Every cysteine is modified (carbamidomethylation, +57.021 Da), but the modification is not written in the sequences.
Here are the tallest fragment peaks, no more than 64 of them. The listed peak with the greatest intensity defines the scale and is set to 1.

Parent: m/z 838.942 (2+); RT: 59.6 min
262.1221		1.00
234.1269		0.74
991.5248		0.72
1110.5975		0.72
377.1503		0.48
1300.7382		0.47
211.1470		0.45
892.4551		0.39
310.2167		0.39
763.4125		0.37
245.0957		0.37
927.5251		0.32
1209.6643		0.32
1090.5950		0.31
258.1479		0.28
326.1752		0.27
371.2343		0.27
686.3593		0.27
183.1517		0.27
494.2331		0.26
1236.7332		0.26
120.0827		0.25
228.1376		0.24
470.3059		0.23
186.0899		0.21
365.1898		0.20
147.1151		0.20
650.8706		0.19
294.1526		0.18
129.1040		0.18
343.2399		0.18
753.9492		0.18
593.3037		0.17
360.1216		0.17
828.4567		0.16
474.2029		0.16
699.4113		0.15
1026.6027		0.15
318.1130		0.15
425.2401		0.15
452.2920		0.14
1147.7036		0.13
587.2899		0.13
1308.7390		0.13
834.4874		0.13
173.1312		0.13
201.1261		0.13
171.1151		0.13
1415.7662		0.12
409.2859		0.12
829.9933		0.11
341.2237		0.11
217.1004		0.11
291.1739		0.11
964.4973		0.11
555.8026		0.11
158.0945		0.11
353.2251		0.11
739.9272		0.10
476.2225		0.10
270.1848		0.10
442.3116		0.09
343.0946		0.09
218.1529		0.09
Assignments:
m/z 262.12: b2
m/z 234.13: a2
m/z 991.52: y9
m/z 377.15: b3
m/z 1300.74: y12
m/z 211.15: internal PL
m/z 892.46: y8
m/z 310.22: internal PLV
m/z 763.41: y7
m/z 245.10: b2-NH3
m/z 927.53: y9-CH4SO
m/z 1090.60: y10
m/z 326.18: internal DPL
m/z 686.36: b6
m/z 183.15: internal PL-CO
m/z 494.23: y4
m/z 1236.73: y12-CH4SO
m/z 120.08: F immonium
m/z 365.19: y3
m/z 147.12: y1
m/z 650.87: y12^2
m/z 294.15: y2
m/z 129.10: y1-H2O
m/z 593.30: y5
m/z 360.12: b3-NH3
m/z 828.46: y8-CH4SO
m/z 474.20: b4
m/z 699.41: y7-CH4SO
m/z 1026.60: y10-CH4SO
m/z 587.29: b5
m/z 171.12: internal GL
m/z 1415.77: y13
m/z 409.29: internal PLVV
m/z 476.22: y4-H2O
m/z 270.18: internal GLV
Top candidate: NFDPLVVEGLVEAM[Oxidation]K
How sure: very high, 99%
Mods: oxidation on M14; Chemical formula: C75H121N17O24S; Theoretical neutral mass: 1675.8491 Da; Intensity explained: 67%; Bond coverage: 12 of 14; Neutral mass: 1675.869 Da; Residues the ladder does not order: N1-F2, G9-L10

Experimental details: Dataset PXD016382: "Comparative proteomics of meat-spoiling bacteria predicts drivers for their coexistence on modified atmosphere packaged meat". The enzyme used for digestion was trypsin. Instrument and fragmentation method: Q Exactive HF-X, HCD.